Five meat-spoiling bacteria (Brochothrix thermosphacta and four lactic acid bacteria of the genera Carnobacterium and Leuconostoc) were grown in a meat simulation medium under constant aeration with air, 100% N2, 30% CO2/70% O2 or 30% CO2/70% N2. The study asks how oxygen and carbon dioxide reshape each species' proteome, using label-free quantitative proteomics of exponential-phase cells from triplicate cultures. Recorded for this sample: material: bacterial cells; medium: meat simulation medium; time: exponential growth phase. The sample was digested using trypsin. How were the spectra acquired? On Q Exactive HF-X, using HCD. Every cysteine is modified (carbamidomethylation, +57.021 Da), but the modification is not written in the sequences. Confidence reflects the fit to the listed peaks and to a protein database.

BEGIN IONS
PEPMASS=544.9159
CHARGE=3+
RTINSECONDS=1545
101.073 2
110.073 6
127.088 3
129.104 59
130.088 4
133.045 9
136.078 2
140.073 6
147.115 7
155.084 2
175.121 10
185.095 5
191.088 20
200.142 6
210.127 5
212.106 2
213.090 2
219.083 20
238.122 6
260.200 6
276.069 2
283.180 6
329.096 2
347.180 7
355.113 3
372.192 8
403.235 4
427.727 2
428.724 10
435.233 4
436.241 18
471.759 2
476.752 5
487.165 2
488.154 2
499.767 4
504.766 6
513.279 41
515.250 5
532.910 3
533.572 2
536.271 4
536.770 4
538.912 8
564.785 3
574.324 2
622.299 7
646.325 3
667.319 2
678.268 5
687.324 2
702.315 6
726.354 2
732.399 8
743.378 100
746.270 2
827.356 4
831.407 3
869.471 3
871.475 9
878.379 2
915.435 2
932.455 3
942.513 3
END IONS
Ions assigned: 147.115 -> y1, 260.200 -> y2, 574.324 -> y5, 732.399 -> y7, 435.233 -> y8++, 515.250 -> y9++, 564.785 -> y10++, 622.299 -> y11++, 702.315 -> y12++, 129.104 -> y1-H2O, 130.088 -> y1-NH3, 212.106 -> b2-H2O, 213.090 -> b2-NH3, 487.165 -> b4-H2O, 488.154 -> b4-NH3, 746.270 -> b6-H2O, 678.268 -> b12-H2O++, 101.073 -> a1, 538.912 -> prec-H2O+++, 110.073 -> imm(H), 133.045 -> imm(C(cam))
Peptide: QTCDVCHGTGQEIK
Reliability: 99%
Modified residues: only the fixed ones
Chemical formula: C64H105N21O25S2
Monoisotopic mass: 1631.7032 Da
Explained intensity: 30%
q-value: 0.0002
Protein: Chaperone protein DnaJ (dnaJ, A0AAW9K179)
Position in protein: 195-208
Organism: Carnobacterium maltaromaticum
Measured neutral mass: 1631.726 Da